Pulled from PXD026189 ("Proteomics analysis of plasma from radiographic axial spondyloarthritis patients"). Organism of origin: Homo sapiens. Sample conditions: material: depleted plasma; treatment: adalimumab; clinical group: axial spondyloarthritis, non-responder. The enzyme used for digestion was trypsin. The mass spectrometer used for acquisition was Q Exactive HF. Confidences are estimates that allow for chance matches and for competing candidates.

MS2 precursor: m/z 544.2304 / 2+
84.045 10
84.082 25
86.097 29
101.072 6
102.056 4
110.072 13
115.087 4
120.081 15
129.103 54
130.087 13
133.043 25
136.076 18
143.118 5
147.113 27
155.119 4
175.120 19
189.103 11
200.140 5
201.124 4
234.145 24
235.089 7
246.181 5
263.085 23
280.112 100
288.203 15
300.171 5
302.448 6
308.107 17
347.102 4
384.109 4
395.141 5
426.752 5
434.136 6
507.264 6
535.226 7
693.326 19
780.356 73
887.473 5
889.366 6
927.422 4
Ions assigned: 147.113: y1; 234.145: y2; 507.264: y4; 693.326: y6; 780.356: y7; 927.422: y8; 308.107: b2; 395.141: b3; 129.103: y1-H2O; 130.087: y1-NH3; 133.043: a1; 280.112: a2; 535.226: parent-H2O(2+); 201.124: int IS; 347.102: int GQ(+0.98)C(+57.02); 434.136: int SGQ(+0.98)C(+57.02); 84.082: K-NH3 immonium; 86.097: L/I immonium; 120.081: F immonium
Putative peptide: C(+57.02)FSGQ(+0.98)C(+57.02)ISK (confidence 95%)
PTMs: carbamidomethylation on C1, deamidation on Q5 and carbamidomethylation on C6 | Chemical formula: C44H70N12O16S2 | Share of listed intensity explained: 72% | Protein match: Complement component C7 (C7, P10643) | Residues: 91-99 | Protein's organism: Homo sapiens | Measured neutral mass: 1086.446 Da | Residues the ladder does not order: G4-Q5, C6-I7